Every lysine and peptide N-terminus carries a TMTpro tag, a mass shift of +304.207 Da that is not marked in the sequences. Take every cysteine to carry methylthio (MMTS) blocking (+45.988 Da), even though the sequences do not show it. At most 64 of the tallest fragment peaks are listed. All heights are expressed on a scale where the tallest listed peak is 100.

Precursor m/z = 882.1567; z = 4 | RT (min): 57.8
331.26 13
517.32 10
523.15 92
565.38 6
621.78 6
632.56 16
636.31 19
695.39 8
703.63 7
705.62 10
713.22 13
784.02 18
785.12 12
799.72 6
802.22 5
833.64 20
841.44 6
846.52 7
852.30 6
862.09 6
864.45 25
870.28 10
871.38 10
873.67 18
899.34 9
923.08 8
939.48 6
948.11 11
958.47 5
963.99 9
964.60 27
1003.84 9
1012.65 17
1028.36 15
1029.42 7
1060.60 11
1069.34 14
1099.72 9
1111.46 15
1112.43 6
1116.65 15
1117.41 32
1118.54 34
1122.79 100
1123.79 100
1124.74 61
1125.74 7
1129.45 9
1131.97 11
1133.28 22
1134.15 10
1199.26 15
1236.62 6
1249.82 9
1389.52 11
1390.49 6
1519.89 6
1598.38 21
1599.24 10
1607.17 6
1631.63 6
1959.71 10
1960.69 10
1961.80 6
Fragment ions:
mz,ion
331.26,y2
784.02,y10^2
841.44,y11^2
948.11,y13^2
632.56,y13^3
1012.65,y14^2
1069.34,y15^2
713.22,y15^3
1199.26,y17^2
799.72,y17^3
1249.82,y18^2
833.64,y18^3
636.31,b3
899.34,b5
1028.36,b6
1129.45,b7
565.38,b7^2
1389.52,b9
695.39,b9^2
1631.63,b11
873.67,b12^2
923.08,b13^2
1959.71,b14
1598.38,b22^2
1111.46,b7-H2O
864.45,b12-H2O^2
1029.42,b6 M+1
1390.49,b9 M+1
1960.69,b14 M+1
Top candidate: SEDCNETMEIENVDNNKTETEDRR
Certainty: very high, 99%
Mods: only the fixed ones | Monoisotopic mass: 3524.5951 Da | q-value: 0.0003 | From protein: Very large A-kinase anchor protein (CRYBG3, Q68DQ2) | Organism: Homo sapiens | Observed mass: 3524.598 Da

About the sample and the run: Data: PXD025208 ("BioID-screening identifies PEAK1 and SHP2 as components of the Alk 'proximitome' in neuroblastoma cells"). organism=Homo sapiens. Conditions of this sample: strain: neuroblastoma cell line expressing inducible ALK-BirA*; material: cells; extract: streptavidin pull-down of biotinylated proteins. The proteins were cleaved with trypsin. Instrument = Orbitrap Fusion Lumos; fragmentation = CID. MS2 resolution: low (0.5 m/z tolerance).